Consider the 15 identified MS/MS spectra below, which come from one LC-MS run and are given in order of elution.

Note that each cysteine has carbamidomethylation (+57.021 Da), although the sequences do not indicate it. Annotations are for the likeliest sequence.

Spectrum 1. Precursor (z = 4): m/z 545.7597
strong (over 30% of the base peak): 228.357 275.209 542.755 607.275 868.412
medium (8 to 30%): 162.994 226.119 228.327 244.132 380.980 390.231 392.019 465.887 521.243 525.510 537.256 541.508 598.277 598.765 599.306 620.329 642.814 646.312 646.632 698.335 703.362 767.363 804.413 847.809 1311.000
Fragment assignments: 275.21 is y(2) +KK; 390.23 is y(3) +D; 620.33 is y(5) +ET; 767.36 is y(6) +M[Oxidation]; 868.41 is y(7) +T; 646.31 is y(16) 3+; 244.13 is b(2) +DK; 542.76 is b(9) 2+; 607.28 is b(10) 2+ +E; 703.36 is y(6)-CH4SO; 804.41 is y(7)-CH4SO; 226.12 is b(2)-H2O; 598.28 is b(10)-H2O 2+; 598.77 is b(10)-NH3 2+; 698.34 is b(12)-H2O 2+; 541.51 is p-NH3 4+
Peptide candidates:
1) DKEEQRPSNEVTM[Oxidation]ETDKK (confidence 0.90)

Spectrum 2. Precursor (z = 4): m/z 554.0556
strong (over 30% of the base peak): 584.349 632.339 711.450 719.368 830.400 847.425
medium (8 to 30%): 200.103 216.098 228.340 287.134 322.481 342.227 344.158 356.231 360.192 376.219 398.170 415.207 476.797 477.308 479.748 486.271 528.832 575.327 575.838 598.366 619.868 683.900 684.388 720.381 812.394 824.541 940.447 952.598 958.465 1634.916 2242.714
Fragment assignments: 376.22 is y(3) +QTK; 632.34 is y(6) +GAQ; 719.37 is y(7) +S; 360.19 is y(7) 2+; 847.43 is y(8) +Q; 598.37 is b(6); 711.45 is b(7) +L; 356.23 is b(7) 2+; 824.54 is b(8) +L; 952.60 is b(9) +Q; 476.80 is b(9) 2+; 584.35 is b(11) 2+ +SQ; 619.87 is b(12) 2+ +A; 683.90 is b(13) 2+ +Q; 486.27 is y(4)-H2O; 830.40 is y(8)-NH3; 415.21 is y(8)-H2O 2+; 958.47 is y(9)-NH3; 575.84 is b(11)-NH3 2+; 200.10 is AQ internal; 216.10 is QS internal; 287.13 is SQA internal; 344.16 is QSQ internal
Peptide candidates:
1) KKAAAQLLQSQAQQSGAQQTK (confidence 0.99)

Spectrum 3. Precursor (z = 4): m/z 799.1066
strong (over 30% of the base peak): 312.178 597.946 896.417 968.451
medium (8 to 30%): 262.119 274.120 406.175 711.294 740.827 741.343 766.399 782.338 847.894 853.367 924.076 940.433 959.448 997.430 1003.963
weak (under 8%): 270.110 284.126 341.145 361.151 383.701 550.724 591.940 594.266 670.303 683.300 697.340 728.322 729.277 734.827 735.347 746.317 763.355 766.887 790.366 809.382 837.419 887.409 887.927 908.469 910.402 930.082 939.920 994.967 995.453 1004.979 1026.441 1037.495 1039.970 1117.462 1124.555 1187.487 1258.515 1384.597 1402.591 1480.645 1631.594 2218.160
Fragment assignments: 312.18 is y(2) +HR; 766.40 is y(6); 383.70 is y(6) 2+; 837.42 is y(7) +A; 908.47 is y(8) +A; 1037.50 is y(9) +E; 1124.56 is y(10) +S; 847.89 is y(16) 2+; 896.42 is y(17) 2+ +P; 597.95 is y(17) 3+; 939.92 is y(18) 2+ +S; 968.45 is y(19) 2+ +G; 1003.96 is y(20) 2+ +A; 930.08 is y(29) 3+; 406.18 is b(4); 746.32 is b(8); 1187.49 is b(13); 1258.52 is b(14) +A; 1402.59 is b(16) +GS; 790.37 is y(15)-H2O 2+; 887.41 is y(17)-H2O 2+; 959.45 is y(19)-H2O 2+; 994.97 is y(20)-H2O 2+; 995.45 is y(20)-NH3 2+; 274.12 is b(3)-H2O; 729.28 is b(8)-NH3; 1384.60 is b(16)-H2O; 262.12 is FN internal; 270.11 is PGD internal; 284.13 is GPE internal; 341.15 is PGDA internal
Peptide candidates:
1) GSFNPGDASGPEAAGSPPEEGGTSEAAPNKDHR (confidence 0.90)

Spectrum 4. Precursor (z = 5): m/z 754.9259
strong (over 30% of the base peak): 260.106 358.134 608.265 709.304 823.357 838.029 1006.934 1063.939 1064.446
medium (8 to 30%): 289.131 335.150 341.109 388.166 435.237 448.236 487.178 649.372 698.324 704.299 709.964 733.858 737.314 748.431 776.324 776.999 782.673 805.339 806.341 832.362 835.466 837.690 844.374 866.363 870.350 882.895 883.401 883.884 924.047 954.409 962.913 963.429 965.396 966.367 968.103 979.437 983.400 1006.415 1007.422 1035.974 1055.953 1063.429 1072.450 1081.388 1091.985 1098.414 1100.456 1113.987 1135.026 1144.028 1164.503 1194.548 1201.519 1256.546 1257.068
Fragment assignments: 335.15 is y(2) +CR; 448.24 is y(3) +I; 608.27 is y(4) +C; 823.36 is y(6) +NT; 1098.41 is y(8) +DC; 260.11 is b(2) +CV; 388.17 is b(3) +Q; 805.34 is y(6)-H2O; 966.37 is y(7)-NH3; 1081.39 is y(8)-NH3; 1006.42 is y(17)-NH3 2+; 1164.50 is b(21)-NH3 2+
Peptide candidates:
1) CVQSSDCPCVHAGKRYPPGTSLSQDCNTCICR (confidence 0.90)

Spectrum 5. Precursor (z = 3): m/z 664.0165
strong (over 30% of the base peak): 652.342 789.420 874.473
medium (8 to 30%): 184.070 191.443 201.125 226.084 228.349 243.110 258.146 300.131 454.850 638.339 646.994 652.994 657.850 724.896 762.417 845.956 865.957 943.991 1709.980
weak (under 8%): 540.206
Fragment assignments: 724.90 is y(12) 2+; 789.42 is y(13) 2+ +E; 845.96 is y(14) 2+ +I; 874.47 is y(15) 2+ +G; 243.11 is b(2) +NQ; 300.13 is b(3) +G; 258.15 is y(2)-H2O; 865.96 is y(15)-NH3 2+; 226.08 is b(2)-NH3; 201.13 is TV internal
Peptide candidates:
1) NQGIEEALKNRNFTVEK (confidence 0.90)

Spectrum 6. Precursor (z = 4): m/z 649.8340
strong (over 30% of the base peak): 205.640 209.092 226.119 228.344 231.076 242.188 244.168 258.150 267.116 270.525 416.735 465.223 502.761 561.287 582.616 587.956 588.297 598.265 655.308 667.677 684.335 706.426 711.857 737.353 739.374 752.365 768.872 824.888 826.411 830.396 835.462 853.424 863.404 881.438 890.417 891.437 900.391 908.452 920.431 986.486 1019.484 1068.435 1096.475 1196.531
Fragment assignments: 1068.44 is y(8); 1196.53 is y(9) +K; 655.31 is y(10) 2+ +I; 711.86 is y(11) 2+ +L; 768.87 is y(12) 2+ +N; 881.44 is y(14) 2+ +PQ; 587.96 is y(14) 3+; 242.19 is b(2) +LK; 706.43 is b(6); 835.46 is b(7) +E; 258.15 is y(2)-H2O
Peptide candidates:
1) LKHLVDEPQNLIKQNCDQFEK (confidence 0.90)

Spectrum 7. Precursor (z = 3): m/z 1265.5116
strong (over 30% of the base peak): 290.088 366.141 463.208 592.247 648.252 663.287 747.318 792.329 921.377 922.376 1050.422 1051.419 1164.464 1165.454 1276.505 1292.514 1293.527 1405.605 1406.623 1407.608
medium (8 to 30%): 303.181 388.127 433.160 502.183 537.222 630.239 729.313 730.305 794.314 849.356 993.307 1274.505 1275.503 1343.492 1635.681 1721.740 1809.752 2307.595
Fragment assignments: 303.18 is y(2) +QR; 463.21 is y(3) +C; 592.25 is y(4) +E; 663.29 is y(5) +A; 792.33 is y(6) +E; 921.38 is y(7) +E; 1164.46 is y(9) +NE; 1292.51 is y(10) +Q; 1405.61 is y(11) +L; 433.16 is b(4); 648.25 is b(6) +SQ; 747.32 is b(7) +V; 1050.42 is b(10) +TSD; 1274.51 is y(10)-H2O; 1275.50 is y(10)-NH3; 502.18 is b(5)-H2O; 630.24 is b(6)-H2O; 729.31 is b(7)-H2O; 922.38 is y(7) 13C; 1051.42 is b(10) 13C; 1276.51 is y(10)-NH3 13C; 1293.53 is y(10) 13C
Peptide candidates:
1) TDDTSQVTSDYETNNNSDSSDILQNEEEAECQR (confidence 0.90)

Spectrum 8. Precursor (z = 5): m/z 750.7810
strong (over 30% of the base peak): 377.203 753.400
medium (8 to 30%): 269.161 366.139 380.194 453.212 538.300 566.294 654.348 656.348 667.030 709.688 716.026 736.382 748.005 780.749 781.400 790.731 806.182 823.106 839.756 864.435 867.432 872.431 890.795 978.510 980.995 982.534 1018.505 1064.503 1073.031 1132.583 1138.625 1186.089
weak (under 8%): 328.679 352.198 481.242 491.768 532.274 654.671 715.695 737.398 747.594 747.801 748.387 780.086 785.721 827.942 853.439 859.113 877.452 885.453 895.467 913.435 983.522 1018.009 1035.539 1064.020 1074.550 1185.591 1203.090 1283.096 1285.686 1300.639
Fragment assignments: 656.35 is y(5); 328.68 is y(5) 2+; 753.40 is y(6) +P; 377.20 is y(6) 2+; 978.51 is y(8) +PQ; 1035.54 is y(9) +G; 1132.58 is y(10) +P; 895.47 is y(16) 2+; 453.21 is b(4); 566.29 is b(5) +L; 981.00 is b(17) 2+; 1073.03 is b(19) 2+ +PS; 715.70 is b(19) 3+; 1185.59 is b(21) 2+ +PQ; 790.73 is b(21) 3+; 839.76 is b(22) 3+ +F; 736.38 is y(6)-NH3; 864.44 is y(7)-NH3; 481.24 is y(8)-NH3 2+; 1018.51 is y(9)-NH3; 1064.02 is b(19)-H2O 2+; 1300.64 is b(23)-H2O 2+; 538.30 is a(5); 380.19 is PGPQ internal; 716.03 is b(19) 3+ 13C; 1186.09 is b(21) 2+ 13C
Peptide candidates:
1) LSDHLPLGPQQFHPHQQPSPQFTPGPQPPQQQR (confidence 0.90)

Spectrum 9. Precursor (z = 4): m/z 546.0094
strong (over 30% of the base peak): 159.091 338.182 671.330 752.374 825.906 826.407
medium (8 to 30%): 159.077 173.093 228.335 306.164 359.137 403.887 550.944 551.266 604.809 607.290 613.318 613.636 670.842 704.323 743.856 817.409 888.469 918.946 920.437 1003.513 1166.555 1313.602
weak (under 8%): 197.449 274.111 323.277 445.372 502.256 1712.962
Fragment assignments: 338.18 is y(2) +YR; 670.84 is y(10) 2+; 752.37 is y(11) 2+ +Y; 825.91 is y(12) 2+ +F; 550.94 is y(12) 3+; 918.95 is y(13) 2+ +W; 173.09 is b(2) +AT; 604.81 is y(9)-NH3 2+; 743.86 is y(11)-NH3 2+; 704.32 is b(12)-H2O 2+; 159.08 is TG internal; 359.14 is GDW internal; 159.09 is immonium W; 826.41 is y(12) 2+ 13C
Peptide candidates:
1) ATGDWFYDQKVNRFDYR (confidence 0.90)

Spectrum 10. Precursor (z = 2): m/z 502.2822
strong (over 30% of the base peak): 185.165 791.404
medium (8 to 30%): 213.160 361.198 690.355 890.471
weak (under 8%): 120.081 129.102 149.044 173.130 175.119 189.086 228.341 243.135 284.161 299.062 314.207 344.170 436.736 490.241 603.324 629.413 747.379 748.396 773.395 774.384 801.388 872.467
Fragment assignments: 175.12 is y(1) +R; 361.20 is y(2) +W; 490.24 is y(3) +E; 603.32 is y(4) +L; 690.36 is y(5) +S; 791.40 is y(6) +T; 890.47 is y(7) +V; 213.16 is b(2) +IV; 314.21 is b(3) +T; 344.17 is y(2)-NH3; 773.40 is y(6)-H2O; 774.38 is y(6)-NH3; 872.47 is y(7)-H2O; 436.74 is y(7)-H2O 2+; 185.17 is a(2); 189.09 is TS internal; 243.14 is LE internal
Peptide candidates:
1) IVTSLEWR (confidence 0.99)

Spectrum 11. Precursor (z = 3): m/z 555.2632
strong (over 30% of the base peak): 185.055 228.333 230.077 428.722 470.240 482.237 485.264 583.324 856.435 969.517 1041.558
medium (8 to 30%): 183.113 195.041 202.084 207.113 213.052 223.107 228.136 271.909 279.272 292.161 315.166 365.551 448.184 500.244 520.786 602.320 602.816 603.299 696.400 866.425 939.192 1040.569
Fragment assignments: 470.24 is y(4); 583.32 is y(5) +L; 292.16 is y(5) 2+; 696.40 is y(6) +L; 856.44 is y(7) +C; 428.72 is y(7) 2+; 969.52 is y(8) +L; 485.26 is y(8) 2+; 1040.57 is y(9) +A; 520.79 is y(9) 2+; 602.32 is y(10) 2+ +Y; 230.08 is b(2) +DN; 315.17 is y(3)-H2O; 213.05 is b(2)-NH3; 202.08 is a(2)
Peptide candidates:
1) DNSGSYALCLLHEGK (confidence 0.99)

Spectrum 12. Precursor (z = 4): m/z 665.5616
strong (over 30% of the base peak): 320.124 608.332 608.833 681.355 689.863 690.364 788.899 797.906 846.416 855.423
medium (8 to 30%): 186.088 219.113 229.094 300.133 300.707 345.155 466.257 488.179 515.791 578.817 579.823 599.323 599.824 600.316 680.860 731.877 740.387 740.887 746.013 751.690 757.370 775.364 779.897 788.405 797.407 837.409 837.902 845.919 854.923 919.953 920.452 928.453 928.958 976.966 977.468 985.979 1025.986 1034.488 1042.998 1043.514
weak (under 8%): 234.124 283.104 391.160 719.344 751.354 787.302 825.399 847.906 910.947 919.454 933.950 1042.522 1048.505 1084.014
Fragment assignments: 300.71 is y(4) 2+; 466.26 is y(7) 2+ +SED; 515.79 is y(8) 2+ +V; 579.82 is y(9) 2+ +Q; 608.33 is y(10) 2+ +G; 689.86 is y(11) 2+ +Y; 740.39 is y(12) 2+ +T; 797.41 is y(13) 2+ +N; 854.92 is y(14) 2+ +D; 928.45 is y(15) 2+ +F; 320.12 is b(3) +GDF; 391.16 is b(4) +A; 599.32 is y(10)-H2O 2+; 599.82 is y(10)-NH3 2+; 680.86 is y(11)-H2O 2+; 681.36 is y(11)-NH3 2+; 731.88 is y(12)-NH3 2+; 788.41 is y(13)-H2O 2+; 788.90 is y(13)-NH3 2+; 845.92 is y(14)-H2O 2+; 846.42 is y(14)-NH3 2+; 919.45 is y(15)-H2O 2+; 976.97 is y(16)-NH3 2+; 488.18 is b(5)-NH3; 787.30 is b(8)-NH3; 186.09 is AN internal; 219.11 is FA internal; 229.09 is NN internal; 300.13 is NAN internal; 608.83 is y(10) 2+ 13C; 690.36 is y(11) 2+ 13C; 740.89 is y(12) 2+ 13C; 855.42 is y(14) 2+ 13C; 977.47 is y(16)-NH3 2+ 13C
Peptide candidates:
1) GDFANANNFDNTYGQVSEDLRRR (confidence 0.99)

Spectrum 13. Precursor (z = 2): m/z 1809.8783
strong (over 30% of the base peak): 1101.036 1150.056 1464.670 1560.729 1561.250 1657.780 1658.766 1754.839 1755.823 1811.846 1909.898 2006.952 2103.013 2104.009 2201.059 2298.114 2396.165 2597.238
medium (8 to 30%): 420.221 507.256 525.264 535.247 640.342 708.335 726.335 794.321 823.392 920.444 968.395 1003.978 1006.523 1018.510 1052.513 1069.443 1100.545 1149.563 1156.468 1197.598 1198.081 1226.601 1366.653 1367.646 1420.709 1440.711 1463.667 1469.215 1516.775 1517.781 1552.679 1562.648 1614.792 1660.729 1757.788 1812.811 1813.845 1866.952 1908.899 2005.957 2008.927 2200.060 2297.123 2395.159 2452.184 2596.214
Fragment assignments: 420.22 is y(4); 535.25 is y(5) +D; 794.32 is y(8) +GSD; 968.40 is y(10) +SS; 1069.44 is y(11) +T; 1156.47 is y(12) +S; 1463.67 is y(15) +PPI; 1560.73 is y(16) +P; 1657.78 is y(17) +P; 1754.84 is y(18) +P; 1811.85 is y(19) +G; 1908.90 is y(20) +P; 2005.96 is y(21) +P; 2103.01 is y(22) +P; 2200.06 is y(23) +P; 1100.55 is y(23) 2+; 2297.12 is y(24) +P; 1197.60 is y(25) 2+ +P; 1516.78 is b(17); 1006.52 is b(11)-H2O; 1464.67 is y(15) 13C; 1517.78 is b(17) 13C; 1909.90 is y(20) 13C
Peptide candidates:
1) ELSGLPSGPSVGSGPPPPPPGPPPPPISTSSGSDDSASR (confidence 0.90)

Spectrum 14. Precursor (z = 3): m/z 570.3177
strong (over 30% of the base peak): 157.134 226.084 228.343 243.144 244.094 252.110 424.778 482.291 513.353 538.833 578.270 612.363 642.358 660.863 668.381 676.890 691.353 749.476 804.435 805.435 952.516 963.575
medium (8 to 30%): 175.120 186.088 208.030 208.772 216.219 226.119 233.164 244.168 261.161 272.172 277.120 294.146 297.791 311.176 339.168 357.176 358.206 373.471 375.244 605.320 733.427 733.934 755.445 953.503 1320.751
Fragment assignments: 175.12 is y(1) +R; 272.17 is y(2) +P; 513.35 is y(4) +KL; 749.48 is y(6) +HV; 375.24 is y(6) 2+; 424.78 is y(7) 2+ +V; 963.58 is y(8) +D; 482.29 is y(8) 2+; 538.83 is y(9) 2+ +I; 612.36 is y(10) 2+ +F; 676.89 is y(11) 2+ +E; 733.43 is y(12) 2+ +L; 244.09 is b(2) +EN; 357.18 is b(3) +L; 668.38 is y(11)-NH3 2+; 226.08 is b(2)-H2O; 339.17 is b(3)-H2O; 233.16 is FI-CO internal; 261.16 is FI internal; 277.12 is EF internal; 733.93 is y(12) 2+ 13C
Peptide candidates:
1) ENLEFIDVHVKLPR (confidence 0.99)
Further peaks fit a co-eluting peptide: HNPTGAILFLGQVNKP, 3+, precursor 569.32. Ions: 244.17 is y(2); 252.11 is b(2); 578.27 is b(6); 642.36 is y(6); 691.35 is b(7); 755.45 is y(7); 804.44 is b(8)

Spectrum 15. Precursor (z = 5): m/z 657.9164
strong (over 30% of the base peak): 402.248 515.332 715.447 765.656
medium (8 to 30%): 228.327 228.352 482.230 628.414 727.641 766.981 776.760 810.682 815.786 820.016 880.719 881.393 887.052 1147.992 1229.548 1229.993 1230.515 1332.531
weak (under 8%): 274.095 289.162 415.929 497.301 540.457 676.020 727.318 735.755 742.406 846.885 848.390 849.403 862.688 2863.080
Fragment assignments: 289.16 is y(2) +NR; 402.25 is y(3) +L; 515.33 is y(4) +I; 628.41 is y(5) +L; 715.45 is y(6) +S; 482.23 is b(8) 2+; 846.89 is b(14) 2+; 727.32 is b(18) 3+; 1147.99 is b(19) 2+ +D; 765.66 is b(19) 3+; 820.02 is b(20) 3+ +Y
Peptide candidates:
1) VGTRCCTKPESERMPCTEDYLSLILNR (confidence 0.90)

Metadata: Sample species: Mus musculus. Platelet lysate proteins reduced, alkylated, trypsin digested, desalted on R3-C18 SPE, glycopeptides enriched by ZIC-HILIC-C8 SPE; nanoLC C18 75 min gradient, Orbitrap Exploris 480 positive mode DDA top10 HCD. The sample: material: platelet lysate; extract: HILIC glycopeptide enrichment of tryptic peptides. Protease used: trypsin. Acquisition details: instrument Orbitrap Exploris 480, fragmentation HCD.